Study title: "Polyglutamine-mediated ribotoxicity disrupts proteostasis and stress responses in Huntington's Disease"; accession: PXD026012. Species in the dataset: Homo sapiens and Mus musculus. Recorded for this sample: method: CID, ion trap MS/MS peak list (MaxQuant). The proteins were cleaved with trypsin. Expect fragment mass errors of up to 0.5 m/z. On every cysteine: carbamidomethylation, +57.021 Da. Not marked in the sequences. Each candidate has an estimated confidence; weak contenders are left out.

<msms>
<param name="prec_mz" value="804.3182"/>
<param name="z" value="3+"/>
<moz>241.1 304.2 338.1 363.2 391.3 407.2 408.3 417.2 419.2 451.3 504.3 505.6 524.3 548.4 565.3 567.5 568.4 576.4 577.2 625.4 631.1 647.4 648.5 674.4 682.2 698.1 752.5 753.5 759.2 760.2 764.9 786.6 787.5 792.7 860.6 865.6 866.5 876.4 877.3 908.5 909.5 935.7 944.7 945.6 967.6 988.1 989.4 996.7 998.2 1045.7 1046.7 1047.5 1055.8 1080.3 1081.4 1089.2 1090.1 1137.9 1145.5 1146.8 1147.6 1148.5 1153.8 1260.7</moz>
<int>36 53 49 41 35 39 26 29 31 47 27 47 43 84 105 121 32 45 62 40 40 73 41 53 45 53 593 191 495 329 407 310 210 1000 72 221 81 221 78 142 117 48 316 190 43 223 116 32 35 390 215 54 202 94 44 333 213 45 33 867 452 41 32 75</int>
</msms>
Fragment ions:
304.2,y3-H2O
417.2,b3
419.2,y4-H2O
524.3,y5
567.5,y11-H2O++
576.4,y11++
682.2,y7
752.5,b13++
764.9,b21+++
865.6,b15++
876.4,b7
877.3,b7 M+1
908.5,y9
944.7,b17++
988.1,b18++
989.4,y19-NH3++ or y19-H2O++
998.2,y19++
1045.7,b19++
1055.8,y20++
1080.3,b20-H2O++ or b20-NH3++
1089.2,b20++
1145.5,b10
1146.8,b21++
Rank 1: DWDKESDGPDDSRPESASDSDT
Assignment confidence: 99%
Mods: none
Chemical formula: C95H139N27O47
Precursor error: +0.5 ppm
Cleavages seen: 12 of 21
Protein match: RRP15-like protein (RRP15, Q9Y3B9)
Residues: 261-282
Measured neutral mass: 2409.933 Da
Order not shown by the fragments: D1-W2, K4-D7, G8-D10, S12-R13, P14-E15, S16-A17